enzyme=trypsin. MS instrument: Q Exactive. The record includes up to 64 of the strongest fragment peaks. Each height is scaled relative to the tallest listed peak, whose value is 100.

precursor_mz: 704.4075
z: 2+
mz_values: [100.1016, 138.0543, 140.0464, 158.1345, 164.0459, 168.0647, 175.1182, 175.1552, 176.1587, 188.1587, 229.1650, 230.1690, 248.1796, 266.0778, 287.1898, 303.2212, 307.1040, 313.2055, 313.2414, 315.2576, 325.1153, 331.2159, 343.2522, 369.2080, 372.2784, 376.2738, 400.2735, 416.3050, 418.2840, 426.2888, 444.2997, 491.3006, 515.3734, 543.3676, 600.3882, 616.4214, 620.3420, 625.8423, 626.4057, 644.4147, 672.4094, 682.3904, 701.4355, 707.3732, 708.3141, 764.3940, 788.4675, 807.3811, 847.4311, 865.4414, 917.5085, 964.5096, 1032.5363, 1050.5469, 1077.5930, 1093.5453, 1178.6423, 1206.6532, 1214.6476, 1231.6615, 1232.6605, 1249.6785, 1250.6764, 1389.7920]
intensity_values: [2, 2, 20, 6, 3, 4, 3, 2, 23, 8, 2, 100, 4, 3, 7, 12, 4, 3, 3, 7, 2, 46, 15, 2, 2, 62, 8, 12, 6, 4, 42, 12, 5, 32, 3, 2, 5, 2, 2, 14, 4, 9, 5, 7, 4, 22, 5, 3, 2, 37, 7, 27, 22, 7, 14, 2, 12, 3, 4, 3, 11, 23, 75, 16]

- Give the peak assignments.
  376.2738: y1+ +K[+229.1629] | 491.3006: y2+ +D | 620.3420: y3+ +E | 707.3732: y4+ +S | 764.3940: y5+ +G | 865.4414: y6+ +T | 964.5096: y7+ +V | 1077.5930: y8+ +I | 331.2159: b1+ +[+229.1629]-T | 444.2997: b2+ +I | 543.3676: b3+ +V | 644.4147: b4+ +T | 701.4355: b5+ +G | 788.4675: b6+ +S | 917.5085: b7+ +E | 1032.5363: b8+ +D | 847.4311: y6-H2O+ | 426.2888: b2-H2O+ | 626.4057: b4-H2O+ | 303.2212: a1+ | 416.3050: a2+ | 515.3734: a3+ | 616.4214: a4+ | 230.1690: tag ion

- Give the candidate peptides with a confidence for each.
  [+229.1629]-TIVTGSEDK[+229.1629]
How sure: 99%
Also possible: nothing close